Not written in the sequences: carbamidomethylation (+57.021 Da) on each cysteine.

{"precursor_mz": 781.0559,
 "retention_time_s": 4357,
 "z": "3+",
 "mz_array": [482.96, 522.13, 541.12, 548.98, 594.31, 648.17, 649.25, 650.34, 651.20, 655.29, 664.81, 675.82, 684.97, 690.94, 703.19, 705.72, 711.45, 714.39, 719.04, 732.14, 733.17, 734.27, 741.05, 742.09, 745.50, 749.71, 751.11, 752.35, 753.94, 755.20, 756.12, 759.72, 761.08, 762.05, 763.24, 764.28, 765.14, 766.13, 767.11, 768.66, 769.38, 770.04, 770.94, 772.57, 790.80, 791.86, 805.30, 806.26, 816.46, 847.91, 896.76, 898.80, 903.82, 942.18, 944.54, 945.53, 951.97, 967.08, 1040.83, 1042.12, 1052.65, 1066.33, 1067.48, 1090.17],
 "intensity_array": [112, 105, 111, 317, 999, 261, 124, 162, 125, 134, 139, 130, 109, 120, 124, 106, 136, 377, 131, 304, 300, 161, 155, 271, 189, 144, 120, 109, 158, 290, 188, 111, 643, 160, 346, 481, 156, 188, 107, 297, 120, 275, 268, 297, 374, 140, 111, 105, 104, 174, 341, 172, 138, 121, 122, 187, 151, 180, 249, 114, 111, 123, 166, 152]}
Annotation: 548.98 (y5) | 648.17 (y6 +V) | 761.08 (y7 +L) | 805.30 (y14++) | 522.13 (b5) | 732.14 (b7 +PI) | 790.80 (b14++) | 896.76 (b16++ +LV) | 649.25 (y6 M+1) | 762.05 (y7 M+1)
Peptide call: NPNPVPIPLVDM(+15.99)NYLVDSDGR
Estimated probability: 65%
Observed mass: 2340.146 Da

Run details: The proteins had been digested by trypsin. Precursors were fragmented using CID. Fragment masses are of low resolution, good to about 0.5 m/z.